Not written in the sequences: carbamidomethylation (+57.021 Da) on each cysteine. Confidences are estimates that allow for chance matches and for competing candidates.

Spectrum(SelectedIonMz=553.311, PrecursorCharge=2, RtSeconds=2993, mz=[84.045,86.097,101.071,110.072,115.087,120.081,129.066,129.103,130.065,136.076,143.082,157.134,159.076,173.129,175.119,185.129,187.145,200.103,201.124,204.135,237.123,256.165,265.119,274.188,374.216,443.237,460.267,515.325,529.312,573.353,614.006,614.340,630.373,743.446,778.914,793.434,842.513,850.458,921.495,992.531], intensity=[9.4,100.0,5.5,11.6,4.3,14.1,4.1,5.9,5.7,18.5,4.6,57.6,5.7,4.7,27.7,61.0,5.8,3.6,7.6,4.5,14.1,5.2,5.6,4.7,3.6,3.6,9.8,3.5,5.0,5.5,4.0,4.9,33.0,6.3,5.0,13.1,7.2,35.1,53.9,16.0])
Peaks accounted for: 86.10 = imm(L/I); 101.07 = AG-CO internal; 115.09 = AA-CO internal; 129.07 = AG internal; 136.08 = imm(Y); 143.08 = AA internal; 157.13 = a2; 175.12 = y1; 185.13 = b2; 200.10 = AAG internal; 256.17 = b3; 274.19 = y2; 443.24 = y3-NH3; 460.27 = y3; 573.35 = y4; 630.37 = y5; 793.43 = y6; 850.46 = y7; 921.50 = y8; 992.53 = y9
Hits:
- LAAGYGLWVR [0.99]
Molecular formula: C53H80N14O12; Calculated monoisotopic mass: 1104.6080 Da; Explained intensity: 78%; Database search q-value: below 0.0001; Order taken from the database: none

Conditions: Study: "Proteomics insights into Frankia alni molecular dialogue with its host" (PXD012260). Species sampled: Frankia alni ACN14a. Conditions of this sample: strain: ACN14a. Cleavage enzyme: trypsin. Spectra were acquired on Q Exactive.